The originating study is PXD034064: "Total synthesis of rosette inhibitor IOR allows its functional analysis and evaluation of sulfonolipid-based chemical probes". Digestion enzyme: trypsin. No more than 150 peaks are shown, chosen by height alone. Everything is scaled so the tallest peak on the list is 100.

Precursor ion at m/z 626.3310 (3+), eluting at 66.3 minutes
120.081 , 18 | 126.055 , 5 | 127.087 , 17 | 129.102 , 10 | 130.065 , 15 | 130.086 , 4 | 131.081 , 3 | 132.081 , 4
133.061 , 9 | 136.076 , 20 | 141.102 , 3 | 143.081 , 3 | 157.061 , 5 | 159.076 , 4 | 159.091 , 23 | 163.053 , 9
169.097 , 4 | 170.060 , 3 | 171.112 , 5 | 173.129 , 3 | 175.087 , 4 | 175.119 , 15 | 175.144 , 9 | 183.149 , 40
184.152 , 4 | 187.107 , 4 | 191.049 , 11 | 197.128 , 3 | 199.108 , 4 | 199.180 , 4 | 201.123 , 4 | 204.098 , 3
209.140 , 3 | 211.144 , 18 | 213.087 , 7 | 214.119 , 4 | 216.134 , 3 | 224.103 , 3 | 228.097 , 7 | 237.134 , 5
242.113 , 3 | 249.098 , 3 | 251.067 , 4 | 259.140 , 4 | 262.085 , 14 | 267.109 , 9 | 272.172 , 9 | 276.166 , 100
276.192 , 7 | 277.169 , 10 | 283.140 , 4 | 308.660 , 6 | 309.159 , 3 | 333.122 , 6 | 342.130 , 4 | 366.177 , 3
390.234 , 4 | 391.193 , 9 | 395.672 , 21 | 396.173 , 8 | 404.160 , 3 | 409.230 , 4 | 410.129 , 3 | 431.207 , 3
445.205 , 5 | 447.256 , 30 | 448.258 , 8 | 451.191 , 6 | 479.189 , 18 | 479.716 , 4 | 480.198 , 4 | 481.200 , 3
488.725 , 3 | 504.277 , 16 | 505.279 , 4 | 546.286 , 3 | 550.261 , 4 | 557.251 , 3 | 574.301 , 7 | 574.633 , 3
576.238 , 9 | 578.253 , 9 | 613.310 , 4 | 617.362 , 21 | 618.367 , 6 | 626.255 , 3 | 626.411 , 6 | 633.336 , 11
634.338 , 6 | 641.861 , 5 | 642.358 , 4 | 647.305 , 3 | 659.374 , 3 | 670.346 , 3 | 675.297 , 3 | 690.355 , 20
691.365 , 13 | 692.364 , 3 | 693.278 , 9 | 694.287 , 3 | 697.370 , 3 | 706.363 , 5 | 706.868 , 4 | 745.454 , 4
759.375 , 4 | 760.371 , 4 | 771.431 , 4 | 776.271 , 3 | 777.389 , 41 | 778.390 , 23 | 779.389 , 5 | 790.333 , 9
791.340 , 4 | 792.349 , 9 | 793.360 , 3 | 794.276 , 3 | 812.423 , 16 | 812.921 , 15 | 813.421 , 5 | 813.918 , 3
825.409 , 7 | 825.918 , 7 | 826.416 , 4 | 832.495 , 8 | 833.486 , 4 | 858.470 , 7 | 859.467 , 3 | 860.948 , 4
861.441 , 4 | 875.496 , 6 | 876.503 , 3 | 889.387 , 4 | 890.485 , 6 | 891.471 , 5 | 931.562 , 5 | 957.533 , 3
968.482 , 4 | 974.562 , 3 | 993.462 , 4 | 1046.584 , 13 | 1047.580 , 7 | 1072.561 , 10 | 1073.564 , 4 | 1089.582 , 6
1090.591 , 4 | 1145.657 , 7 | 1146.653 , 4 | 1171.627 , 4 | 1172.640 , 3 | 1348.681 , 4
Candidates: no reliable match
Measured neutral mass: 1875.971 Da